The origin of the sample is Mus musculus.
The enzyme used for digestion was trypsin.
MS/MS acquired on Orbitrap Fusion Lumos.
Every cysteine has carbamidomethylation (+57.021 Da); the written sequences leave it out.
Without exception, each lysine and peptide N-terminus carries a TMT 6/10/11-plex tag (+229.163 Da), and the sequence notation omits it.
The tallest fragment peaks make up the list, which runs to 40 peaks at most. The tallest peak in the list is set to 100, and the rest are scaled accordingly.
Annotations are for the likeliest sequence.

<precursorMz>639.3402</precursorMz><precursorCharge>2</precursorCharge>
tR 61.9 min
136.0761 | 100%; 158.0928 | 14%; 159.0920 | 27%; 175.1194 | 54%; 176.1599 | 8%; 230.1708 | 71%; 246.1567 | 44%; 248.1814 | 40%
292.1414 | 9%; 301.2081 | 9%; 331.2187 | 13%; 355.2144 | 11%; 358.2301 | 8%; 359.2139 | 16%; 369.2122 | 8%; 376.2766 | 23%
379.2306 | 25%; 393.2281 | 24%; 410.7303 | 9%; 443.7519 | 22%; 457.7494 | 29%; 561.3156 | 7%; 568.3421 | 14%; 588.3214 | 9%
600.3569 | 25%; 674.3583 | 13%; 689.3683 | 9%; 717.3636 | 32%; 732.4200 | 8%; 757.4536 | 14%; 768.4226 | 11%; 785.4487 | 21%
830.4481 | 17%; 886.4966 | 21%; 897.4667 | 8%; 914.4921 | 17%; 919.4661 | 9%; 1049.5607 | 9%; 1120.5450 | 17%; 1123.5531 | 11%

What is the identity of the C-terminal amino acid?
Residue: arginine (R).

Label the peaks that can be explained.
y1 +R = 175.1194, y4 +LWS = 561.3156, y7 +TQE = 919.4661, b1 +E = 359.2139, b3 +TQ = 588.3214, b4 +E = 717.3636, b5 +L = 830.4481, y1-NH3 = 158.0928, a1 = 331.2187, a4 = 689.3683, imm W = 159.0920, whole tag = 230.1708

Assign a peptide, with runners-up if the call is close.
* ETQELWSR (0.98)

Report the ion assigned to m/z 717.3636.
m/z 717.3636 represents b4, namely the first 4 residues (ETQE), charge 1+.

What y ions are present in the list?
y1, y4 and y7.

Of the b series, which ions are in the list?
b1, b3, b4 and b5.

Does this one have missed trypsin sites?
Missed sites: 0.